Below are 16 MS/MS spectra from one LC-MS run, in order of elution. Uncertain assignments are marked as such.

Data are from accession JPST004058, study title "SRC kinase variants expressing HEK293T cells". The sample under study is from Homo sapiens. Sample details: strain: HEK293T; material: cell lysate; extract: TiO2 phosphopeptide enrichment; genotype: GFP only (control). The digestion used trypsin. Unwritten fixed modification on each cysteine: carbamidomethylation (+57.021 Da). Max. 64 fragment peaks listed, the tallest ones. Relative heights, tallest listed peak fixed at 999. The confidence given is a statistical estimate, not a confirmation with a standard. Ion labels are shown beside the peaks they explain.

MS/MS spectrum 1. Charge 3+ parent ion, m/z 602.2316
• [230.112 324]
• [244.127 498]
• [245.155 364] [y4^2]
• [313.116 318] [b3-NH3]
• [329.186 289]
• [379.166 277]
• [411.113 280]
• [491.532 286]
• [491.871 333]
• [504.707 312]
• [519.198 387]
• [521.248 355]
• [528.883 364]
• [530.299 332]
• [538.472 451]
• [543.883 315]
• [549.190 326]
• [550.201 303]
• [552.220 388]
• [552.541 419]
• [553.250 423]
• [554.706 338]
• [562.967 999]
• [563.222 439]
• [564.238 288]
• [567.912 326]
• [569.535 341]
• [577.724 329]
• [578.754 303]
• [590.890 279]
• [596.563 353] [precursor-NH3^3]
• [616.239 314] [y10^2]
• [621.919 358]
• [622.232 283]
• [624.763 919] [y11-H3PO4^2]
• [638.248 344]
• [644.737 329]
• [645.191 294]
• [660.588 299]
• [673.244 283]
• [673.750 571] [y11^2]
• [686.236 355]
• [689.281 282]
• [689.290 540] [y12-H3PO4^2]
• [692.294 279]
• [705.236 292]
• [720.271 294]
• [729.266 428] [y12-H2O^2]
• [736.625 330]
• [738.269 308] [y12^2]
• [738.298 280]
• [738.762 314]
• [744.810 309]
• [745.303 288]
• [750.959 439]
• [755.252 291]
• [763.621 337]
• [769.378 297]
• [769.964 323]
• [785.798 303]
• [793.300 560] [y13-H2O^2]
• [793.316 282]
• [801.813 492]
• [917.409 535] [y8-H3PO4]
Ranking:
* NSQEDSEDS[Phospho]EDKDVK | good
* NSQEDS[Phospho]EDSEDKDVK | speculative
Modified residues: phosphorylation on S9 | Elemental formula: C66H106N19O38P | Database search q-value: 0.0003 | Protein match: Nuclear ubiquitous casein and cyclin-dependent kinase substrate 1 (NUCKS1, Q9H1E3) | Location: 53-67 | Order not shown by the fragments: N1-Q3, S6-D11, K12-K15

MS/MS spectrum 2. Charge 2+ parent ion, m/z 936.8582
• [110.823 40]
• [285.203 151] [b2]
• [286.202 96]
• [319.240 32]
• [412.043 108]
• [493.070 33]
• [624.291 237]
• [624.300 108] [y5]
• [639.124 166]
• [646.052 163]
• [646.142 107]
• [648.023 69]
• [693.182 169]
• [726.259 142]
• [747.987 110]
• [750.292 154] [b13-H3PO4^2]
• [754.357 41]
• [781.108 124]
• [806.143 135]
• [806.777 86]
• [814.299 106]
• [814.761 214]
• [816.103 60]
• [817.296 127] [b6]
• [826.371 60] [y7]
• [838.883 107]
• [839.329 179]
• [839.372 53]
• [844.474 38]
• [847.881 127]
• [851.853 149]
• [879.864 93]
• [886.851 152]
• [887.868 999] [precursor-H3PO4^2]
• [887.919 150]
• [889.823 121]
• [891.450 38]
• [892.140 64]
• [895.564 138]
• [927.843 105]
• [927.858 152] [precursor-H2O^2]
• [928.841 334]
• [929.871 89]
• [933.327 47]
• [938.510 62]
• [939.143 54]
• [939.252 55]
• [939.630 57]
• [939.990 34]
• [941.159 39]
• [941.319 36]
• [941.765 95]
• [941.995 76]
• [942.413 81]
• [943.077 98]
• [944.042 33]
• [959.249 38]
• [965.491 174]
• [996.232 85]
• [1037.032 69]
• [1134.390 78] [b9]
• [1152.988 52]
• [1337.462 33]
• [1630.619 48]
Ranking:
* RKPS[Phospho]TS[Phospho]DDSDSNFEK | tentative
* RKPST[Phospho]S[Phospho]DDSDSNFEK | speculative
* RKPS[Phospho]T[Phospho]SDDSDSNFEK | speculative

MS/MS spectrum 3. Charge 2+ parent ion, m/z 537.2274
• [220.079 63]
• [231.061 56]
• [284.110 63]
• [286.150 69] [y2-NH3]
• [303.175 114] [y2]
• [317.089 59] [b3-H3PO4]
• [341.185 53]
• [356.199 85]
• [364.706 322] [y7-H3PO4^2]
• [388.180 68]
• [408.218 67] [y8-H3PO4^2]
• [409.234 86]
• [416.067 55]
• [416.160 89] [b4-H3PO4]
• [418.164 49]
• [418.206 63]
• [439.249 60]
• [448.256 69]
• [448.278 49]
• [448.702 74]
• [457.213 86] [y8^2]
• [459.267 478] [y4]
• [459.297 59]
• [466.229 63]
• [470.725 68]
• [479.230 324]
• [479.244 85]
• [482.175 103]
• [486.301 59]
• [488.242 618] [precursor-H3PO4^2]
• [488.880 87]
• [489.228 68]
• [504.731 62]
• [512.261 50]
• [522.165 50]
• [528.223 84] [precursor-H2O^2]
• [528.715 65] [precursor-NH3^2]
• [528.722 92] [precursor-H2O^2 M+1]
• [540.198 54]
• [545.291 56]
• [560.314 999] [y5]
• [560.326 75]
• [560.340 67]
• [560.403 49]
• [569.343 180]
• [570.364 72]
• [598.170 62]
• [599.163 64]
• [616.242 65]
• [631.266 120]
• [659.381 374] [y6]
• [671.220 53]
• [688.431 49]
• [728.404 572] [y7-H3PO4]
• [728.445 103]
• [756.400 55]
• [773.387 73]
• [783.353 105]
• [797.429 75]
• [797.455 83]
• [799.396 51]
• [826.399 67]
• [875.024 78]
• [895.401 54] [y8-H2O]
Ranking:
* CSS[Phospho]VTGVQR | good
Modified residues: phosphorylation on S3 | Elemental formula: C38H69N14O18PS | Protein match: TBC1 domain family member 4 (TBC1D4, O60343) | Location: 316-324 | Order not shown by the fragments: S2-S3, G6-V7, Q8-R9

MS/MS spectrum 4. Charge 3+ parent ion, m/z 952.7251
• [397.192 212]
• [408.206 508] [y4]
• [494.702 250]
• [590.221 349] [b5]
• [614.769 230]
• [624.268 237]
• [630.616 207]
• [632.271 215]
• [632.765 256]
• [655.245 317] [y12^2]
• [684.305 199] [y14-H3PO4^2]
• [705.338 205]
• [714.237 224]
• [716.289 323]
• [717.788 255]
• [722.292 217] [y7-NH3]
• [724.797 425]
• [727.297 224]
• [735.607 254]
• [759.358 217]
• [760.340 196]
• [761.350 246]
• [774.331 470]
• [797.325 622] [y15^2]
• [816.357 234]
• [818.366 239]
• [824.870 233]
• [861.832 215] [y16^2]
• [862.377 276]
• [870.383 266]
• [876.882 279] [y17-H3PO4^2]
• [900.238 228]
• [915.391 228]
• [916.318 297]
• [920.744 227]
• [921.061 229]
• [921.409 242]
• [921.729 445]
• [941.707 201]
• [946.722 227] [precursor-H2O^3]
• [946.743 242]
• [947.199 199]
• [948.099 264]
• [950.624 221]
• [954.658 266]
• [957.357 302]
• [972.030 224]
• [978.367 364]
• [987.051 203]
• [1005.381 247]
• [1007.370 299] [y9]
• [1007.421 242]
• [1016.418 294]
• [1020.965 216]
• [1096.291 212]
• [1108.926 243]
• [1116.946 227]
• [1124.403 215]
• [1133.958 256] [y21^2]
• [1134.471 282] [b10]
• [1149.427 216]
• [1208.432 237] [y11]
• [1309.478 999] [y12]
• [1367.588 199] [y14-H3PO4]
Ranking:
* ENM[Oxidation]AQESSIQEQGVTSNTS[Phospho]DSESSSK | tentative
* ENM[Oxidation]AQESSIQEQGVTSNT[Phospho]SDSESSSK | speculative
* ENM[Oxidation]AQESSIQEQGVTSNTSDS[Phospho]ESSSK | speculative

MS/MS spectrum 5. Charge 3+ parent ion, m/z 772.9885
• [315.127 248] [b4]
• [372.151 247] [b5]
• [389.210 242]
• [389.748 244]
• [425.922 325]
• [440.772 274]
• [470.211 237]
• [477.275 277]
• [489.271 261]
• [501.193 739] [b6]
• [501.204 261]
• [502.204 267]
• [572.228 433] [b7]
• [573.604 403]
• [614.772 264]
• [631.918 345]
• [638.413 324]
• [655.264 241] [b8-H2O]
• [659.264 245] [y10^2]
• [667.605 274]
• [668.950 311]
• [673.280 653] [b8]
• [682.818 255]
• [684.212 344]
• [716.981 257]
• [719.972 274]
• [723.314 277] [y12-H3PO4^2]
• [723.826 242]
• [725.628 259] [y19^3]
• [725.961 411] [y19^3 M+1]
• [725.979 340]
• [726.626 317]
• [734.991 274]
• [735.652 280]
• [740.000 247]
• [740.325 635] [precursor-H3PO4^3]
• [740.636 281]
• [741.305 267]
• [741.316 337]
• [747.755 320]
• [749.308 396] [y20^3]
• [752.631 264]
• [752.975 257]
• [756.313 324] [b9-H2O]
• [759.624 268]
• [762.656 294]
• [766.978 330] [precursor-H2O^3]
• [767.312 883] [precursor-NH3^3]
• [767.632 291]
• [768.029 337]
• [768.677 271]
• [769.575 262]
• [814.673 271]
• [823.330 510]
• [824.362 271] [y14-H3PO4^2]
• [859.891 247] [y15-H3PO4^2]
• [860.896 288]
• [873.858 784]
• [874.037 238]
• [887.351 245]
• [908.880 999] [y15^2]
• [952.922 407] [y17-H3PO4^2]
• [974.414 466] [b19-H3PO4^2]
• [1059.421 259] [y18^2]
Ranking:
* AAGDGEATTPEERES[Phospho]PTVS[Phospho]PR | tentative
* AAGDGEATTPEERES[Phospho]PT[Phospho]VSPR | speculative
* AAGDGEATTPEERESPT[Phospho]VS[Phospho]PR | speculative
Protein match: Alpha-protein kinase 3 (ALPK3, Q96L96) | Location: 1174-1194

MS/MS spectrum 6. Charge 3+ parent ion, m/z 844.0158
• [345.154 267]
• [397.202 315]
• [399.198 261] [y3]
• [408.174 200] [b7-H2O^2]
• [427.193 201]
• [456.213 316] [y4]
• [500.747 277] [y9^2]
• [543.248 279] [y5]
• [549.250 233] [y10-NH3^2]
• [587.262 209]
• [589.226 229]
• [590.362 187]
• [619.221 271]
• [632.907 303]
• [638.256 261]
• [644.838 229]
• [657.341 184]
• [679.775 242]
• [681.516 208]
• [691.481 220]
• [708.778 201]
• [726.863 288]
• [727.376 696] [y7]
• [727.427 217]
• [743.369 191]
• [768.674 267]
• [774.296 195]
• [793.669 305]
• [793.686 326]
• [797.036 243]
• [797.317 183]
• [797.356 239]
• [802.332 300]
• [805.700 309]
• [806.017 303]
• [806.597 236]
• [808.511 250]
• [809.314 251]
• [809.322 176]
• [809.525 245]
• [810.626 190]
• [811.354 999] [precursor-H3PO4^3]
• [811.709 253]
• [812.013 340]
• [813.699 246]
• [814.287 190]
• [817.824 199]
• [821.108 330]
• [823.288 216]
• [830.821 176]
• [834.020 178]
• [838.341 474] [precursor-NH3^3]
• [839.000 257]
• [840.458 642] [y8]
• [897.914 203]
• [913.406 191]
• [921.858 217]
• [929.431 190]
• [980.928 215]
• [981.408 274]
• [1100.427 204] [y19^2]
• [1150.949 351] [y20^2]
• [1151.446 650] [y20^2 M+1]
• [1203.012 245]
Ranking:
* TKTEEDETS[Phospho]EDANCLALSGHDK | tentative
* TKTEEDET[Phospho]SEDANCLALSGHDK | speculative
* TKT[Phospho]EEDETSEDANCLALSGHDK | speculative
* T[Phospho]KTEEDETSEDANCLALSGHDK | speculative
Protein match: Poly(A) polymerase alpha (PAPOLA, P51003) | Location: 664-685

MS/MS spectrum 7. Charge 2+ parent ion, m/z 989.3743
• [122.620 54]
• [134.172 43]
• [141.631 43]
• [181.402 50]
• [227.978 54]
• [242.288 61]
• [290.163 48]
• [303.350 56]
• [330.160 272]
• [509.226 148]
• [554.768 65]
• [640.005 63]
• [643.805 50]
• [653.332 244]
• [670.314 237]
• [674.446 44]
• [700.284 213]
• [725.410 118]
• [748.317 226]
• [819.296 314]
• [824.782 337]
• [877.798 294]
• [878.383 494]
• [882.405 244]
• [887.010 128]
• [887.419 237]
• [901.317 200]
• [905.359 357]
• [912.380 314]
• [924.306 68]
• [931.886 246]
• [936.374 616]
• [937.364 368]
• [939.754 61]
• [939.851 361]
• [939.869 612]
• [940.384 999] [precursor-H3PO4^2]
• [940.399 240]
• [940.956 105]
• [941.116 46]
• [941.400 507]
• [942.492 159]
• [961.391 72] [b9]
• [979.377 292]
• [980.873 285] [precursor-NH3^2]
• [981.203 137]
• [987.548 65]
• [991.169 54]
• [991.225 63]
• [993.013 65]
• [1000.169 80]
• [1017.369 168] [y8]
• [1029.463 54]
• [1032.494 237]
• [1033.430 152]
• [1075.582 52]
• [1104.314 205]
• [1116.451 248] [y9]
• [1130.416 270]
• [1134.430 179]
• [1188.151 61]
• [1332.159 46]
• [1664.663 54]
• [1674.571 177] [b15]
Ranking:
* AHLGS[Phospho]SDNVATMS[Phospho]NEER | speculative
* AHLGS[Phospho]SDNVAT[Phospho]MSNEER | speculative
* AHLGSS[Phospho]DNVATMS[Phospho]NEER | speculative
* AHLGSS[Phospho]DNVAT[Phospho]MSNEER | speculative

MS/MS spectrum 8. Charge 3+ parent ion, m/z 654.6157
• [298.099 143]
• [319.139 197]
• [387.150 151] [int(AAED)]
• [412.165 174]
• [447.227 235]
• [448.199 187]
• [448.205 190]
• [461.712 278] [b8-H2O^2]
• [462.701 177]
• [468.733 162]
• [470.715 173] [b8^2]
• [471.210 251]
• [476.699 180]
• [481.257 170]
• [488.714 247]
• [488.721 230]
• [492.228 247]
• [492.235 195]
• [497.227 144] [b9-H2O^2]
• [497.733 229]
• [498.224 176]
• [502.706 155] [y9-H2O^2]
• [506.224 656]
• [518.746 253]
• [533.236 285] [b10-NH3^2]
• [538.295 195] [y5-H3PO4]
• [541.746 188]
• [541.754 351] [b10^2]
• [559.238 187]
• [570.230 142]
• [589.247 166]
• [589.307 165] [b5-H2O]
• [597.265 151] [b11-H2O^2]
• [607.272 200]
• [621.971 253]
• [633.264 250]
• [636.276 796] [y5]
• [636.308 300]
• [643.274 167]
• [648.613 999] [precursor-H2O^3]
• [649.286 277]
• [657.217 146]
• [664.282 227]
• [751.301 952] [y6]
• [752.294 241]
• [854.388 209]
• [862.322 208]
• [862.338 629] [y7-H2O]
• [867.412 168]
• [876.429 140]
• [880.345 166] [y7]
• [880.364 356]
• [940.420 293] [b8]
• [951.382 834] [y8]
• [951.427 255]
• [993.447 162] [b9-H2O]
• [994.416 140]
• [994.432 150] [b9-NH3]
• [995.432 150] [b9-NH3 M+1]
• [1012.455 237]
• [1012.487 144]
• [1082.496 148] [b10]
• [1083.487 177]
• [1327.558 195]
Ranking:
* QLEHVMDSAAEDPQS[Phospho]PK | good
Modified residues: phosphorylation on S15 | Elemental formula: C78H125N22O33PS | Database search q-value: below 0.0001 | Protein match: Kinesin-like protein KIF15 (KIF15, Q9NS87) | Location: 1127-1143 | Order not shown by the fragments: Q1-S8, P13-K17

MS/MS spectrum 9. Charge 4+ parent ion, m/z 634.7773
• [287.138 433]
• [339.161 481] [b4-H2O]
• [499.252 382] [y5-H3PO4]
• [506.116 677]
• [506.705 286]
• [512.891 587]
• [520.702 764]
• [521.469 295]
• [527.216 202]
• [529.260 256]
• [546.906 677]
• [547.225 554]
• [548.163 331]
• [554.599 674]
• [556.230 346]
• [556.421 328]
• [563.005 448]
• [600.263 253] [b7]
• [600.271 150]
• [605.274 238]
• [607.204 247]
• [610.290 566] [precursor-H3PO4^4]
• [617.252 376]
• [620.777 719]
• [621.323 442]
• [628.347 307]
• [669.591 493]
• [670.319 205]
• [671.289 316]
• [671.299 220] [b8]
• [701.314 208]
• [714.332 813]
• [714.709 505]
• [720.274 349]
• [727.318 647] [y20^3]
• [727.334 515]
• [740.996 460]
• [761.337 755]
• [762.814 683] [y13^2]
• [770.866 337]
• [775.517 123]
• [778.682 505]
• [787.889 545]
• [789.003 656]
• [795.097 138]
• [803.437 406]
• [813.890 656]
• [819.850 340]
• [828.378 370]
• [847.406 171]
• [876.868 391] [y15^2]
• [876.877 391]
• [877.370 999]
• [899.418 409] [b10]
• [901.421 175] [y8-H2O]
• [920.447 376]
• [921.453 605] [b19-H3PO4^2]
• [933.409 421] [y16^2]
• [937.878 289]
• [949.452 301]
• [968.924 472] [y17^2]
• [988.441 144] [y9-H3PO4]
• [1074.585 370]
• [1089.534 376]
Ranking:
* GPTTGEGALDLSDVHS[Phospho]PPKS[Phospho]PEGK | good
Modified residues: phosphorylation on S16 and phosphorylation on S20 | Elemental formula: C101H164N28O44P2 | Protein match: Centrosomal protein 43 (CEP43, O95684) | Location: 141-164 | Order not shown by the fragments: G1-T4, G5-G7, S12-K24

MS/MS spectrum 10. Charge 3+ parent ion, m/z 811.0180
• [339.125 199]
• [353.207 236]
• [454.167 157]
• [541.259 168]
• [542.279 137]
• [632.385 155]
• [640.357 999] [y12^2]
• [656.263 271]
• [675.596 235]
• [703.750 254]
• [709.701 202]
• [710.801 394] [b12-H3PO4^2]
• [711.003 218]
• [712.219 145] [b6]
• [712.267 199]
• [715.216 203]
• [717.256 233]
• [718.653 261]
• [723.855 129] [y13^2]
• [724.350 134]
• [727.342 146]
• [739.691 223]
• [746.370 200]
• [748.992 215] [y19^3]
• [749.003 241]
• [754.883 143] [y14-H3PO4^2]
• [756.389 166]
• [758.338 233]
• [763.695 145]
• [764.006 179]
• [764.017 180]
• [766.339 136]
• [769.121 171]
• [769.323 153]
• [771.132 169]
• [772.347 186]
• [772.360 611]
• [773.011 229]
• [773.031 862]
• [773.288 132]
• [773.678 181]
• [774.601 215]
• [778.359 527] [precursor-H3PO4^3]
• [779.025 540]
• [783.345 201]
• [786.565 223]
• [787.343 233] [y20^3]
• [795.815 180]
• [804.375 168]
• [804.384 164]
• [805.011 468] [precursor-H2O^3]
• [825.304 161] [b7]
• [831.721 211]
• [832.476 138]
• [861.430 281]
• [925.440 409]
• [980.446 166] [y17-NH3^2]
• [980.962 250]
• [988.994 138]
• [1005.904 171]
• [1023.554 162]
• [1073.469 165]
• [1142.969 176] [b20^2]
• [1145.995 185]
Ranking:
* ADTS[Phospho]QEICS[Phospho]PRLPISASHSSK | tentative
* ADT[Phospho]SQEICS[Phospho]PRLPISASHSSK | speculative

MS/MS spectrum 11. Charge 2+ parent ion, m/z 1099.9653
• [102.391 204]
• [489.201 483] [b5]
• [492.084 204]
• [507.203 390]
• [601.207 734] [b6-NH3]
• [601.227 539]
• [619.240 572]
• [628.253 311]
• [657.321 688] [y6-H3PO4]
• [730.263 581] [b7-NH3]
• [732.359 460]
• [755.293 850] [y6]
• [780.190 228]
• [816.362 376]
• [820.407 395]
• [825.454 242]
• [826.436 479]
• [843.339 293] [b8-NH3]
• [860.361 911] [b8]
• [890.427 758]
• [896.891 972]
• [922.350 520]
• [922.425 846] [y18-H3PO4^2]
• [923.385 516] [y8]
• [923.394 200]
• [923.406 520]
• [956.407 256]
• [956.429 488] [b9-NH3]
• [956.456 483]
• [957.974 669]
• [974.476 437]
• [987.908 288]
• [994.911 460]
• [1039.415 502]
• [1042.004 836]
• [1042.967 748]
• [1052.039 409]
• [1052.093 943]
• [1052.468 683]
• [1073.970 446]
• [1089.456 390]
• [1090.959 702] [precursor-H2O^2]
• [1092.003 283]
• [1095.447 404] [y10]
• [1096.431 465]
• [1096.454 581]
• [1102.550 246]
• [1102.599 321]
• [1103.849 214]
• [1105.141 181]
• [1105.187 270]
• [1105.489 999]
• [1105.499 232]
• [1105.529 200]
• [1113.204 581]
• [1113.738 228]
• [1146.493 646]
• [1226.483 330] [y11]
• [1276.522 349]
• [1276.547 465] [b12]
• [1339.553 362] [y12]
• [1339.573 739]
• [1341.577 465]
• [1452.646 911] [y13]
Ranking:
* QESSGEEIIMGDPAQS[Phospho]PESK | tentative
* QESSGEEIIMGDPAQSPES[Phospho]K | speculative
Protein match: Zinc finger protein 629 (ZNF629, Q9UEG4) | Location: 37-56

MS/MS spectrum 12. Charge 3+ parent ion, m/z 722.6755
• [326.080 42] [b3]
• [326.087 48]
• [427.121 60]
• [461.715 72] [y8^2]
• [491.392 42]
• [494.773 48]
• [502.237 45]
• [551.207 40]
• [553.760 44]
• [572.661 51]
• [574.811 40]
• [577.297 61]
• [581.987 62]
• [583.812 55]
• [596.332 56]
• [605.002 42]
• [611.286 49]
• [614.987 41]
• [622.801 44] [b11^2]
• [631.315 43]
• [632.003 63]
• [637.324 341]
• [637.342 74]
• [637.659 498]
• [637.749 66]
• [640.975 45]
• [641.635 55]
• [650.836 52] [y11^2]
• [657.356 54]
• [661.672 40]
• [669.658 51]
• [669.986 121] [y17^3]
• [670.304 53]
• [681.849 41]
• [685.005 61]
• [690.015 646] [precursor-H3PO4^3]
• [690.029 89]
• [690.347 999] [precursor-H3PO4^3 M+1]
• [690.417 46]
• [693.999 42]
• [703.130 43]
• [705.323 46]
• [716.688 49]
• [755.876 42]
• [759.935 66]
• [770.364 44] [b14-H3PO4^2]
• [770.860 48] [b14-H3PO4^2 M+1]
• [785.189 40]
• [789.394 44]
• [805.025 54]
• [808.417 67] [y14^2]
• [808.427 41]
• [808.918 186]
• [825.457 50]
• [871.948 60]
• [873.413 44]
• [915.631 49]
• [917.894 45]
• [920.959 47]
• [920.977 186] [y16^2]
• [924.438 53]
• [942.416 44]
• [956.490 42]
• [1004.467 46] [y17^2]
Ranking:
* SAS[Phospho]PQPAFHLKPDT[Phospho]PVSVK | tentative
* S[Phospho]ASPQPAFHLKPDT[Phospho]PVSVK | speculative
* SAS[Phospho]PQPAFHLKPDTPVS[Phospho]VK | speculative
Protein match: Protocadherin-9 (PCDH9, Q9HC56) | Location: 941-959

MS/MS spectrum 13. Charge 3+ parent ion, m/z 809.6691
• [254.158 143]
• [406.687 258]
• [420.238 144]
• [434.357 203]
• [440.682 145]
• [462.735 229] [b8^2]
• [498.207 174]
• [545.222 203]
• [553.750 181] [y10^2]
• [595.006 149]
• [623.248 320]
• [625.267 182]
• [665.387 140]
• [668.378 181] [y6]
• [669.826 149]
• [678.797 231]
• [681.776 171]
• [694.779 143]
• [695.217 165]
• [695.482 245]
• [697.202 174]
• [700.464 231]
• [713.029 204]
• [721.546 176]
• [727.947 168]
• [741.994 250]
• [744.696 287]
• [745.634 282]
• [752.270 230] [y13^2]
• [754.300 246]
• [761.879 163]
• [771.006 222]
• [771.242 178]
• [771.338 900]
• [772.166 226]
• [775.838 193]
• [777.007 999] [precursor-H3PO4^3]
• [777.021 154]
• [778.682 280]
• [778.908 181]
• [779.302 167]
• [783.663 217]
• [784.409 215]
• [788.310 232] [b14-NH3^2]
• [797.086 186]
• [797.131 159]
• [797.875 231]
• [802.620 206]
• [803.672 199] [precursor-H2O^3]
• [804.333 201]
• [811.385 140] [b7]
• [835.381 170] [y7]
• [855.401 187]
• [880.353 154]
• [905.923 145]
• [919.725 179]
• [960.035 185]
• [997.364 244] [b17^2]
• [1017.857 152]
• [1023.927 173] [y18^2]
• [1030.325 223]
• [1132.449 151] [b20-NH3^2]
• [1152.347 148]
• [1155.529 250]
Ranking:
* HQDGLPYIDDS[Phospho]PSSS[Phospho]PHLSSK | tentative
* HQDGLPYIDDS[Phospho]PS[Phospho]SSPHLSSK | speculative
* HQDGLPYIDDS[Phospho]PSS[Phospho]SPHLSSK | speculative
* HQDGLPYIDDSPSS[Phospho]S[Phospho]PHLSSK | speculative

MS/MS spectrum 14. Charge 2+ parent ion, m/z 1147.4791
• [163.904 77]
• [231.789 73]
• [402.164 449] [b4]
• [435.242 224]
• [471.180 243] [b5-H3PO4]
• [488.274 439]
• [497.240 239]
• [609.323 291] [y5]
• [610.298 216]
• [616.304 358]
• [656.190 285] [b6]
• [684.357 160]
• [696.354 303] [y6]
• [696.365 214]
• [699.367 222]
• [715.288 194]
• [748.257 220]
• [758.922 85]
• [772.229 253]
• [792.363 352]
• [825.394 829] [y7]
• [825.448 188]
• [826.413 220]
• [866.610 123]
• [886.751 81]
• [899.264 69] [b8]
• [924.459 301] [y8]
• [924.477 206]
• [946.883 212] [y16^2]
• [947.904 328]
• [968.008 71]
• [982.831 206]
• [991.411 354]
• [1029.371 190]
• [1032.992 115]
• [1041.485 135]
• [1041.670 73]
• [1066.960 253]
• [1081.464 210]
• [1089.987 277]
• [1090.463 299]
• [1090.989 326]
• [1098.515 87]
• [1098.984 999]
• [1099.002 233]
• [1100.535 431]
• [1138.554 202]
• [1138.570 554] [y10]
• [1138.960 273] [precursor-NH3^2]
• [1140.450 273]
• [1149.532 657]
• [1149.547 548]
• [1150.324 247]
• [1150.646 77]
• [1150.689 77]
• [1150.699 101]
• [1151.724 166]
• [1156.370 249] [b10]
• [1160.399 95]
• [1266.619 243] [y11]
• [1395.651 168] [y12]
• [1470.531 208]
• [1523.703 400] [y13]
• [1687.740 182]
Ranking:
* GQESS[Phospho]SDQEQVDVESIDFSK | tentative
* GQESSS[Phospho]DQEQVDVESIDFSK | speculative
* GQES[Phospho]SSDQEQVDVESIDFSK | speculative
Protein match: Chromosome alignment-maintaining phosphoprotein 1 (CHAMP1, Q96JM3) | Location: 648-667

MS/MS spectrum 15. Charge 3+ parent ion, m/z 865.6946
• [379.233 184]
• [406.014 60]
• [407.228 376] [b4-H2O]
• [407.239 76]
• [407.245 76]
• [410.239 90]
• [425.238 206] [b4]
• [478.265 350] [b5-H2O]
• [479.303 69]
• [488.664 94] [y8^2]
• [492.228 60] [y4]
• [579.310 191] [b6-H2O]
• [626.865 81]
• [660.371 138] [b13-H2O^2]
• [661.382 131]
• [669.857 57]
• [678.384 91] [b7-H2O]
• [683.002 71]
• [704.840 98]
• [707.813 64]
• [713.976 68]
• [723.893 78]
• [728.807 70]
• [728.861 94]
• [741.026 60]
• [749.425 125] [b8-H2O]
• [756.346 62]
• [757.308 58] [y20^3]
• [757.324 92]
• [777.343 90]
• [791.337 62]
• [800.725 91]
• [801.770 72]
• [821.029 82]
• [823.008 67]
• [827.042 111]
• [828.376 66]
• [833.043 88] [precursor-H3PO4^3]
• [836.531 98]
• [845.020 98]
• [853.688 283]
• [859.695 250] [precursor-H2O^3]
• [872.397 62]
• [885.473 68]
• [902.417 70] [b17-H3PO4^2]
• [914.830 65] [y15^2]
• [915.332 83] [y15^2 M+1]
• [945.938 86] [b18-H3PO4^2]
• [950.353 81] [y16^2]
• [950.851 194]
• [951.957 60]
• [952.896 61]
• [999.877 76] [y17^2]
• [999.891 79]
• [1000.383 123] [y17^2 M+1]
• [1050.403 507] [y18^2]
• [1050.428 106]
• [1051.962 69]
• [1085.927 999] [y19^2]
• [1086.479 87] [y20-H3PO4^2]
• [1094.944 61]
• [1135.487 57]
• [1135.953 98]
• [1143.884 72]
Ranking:
* EPVVATVALTEARDS[Phospho]DS[Phospho]SDTDEK | speculative
* EPVVATVALTEARDSDS[Phospho]S[Phospho]DTDEK | speculative
* EPVVATVALTEARDS[Phospho]DSS[Phospho]DTDEK | speculative
* EPVVATVALT[Phospho]EARDSDS[Phospho]SDTDEK | speculative

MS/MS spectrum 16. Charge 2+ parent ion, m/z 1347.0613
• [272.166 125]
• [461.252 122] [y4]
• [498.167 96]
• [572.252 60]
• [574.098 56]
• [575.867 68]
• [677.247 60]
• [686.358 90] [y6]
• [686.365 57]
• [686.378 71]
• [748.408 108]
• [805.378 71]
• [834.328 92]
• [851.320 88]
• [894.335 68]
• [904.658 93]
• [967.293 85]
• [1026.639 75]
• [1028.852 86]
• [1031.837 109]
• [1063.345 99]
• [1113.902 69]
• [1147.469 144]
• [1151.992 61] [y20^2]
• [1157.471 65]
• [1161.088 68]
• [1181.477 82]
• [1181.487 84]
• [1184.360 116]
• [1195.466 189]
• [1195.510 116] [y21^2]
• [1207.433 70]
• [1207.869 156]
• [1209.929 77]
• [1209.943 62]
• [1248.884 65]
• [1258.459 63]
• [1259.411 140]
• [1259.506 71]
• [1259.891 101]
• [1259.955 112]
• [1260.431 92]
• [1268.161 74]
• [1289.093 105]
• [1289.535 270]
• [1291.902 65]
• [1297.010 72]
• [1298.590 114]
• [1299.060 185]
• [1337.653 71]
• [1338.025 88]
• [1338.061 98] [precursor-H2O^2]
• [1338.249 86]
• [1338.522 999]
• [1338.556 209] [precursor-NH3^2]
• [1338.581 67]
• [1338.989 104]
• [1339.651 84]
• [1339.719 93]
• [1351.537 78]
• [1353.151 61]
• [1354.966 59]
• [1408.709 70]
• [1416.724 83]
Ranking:
* ESSSPESFITEEVDESSS[Phospho]PQQGTR | speculative
* ESSSPESFITEEVDES[Phospho]SSPQQGTR | speculative
* ESSSPESFITEEVDESS[Phospho]SPQQGTR | speculative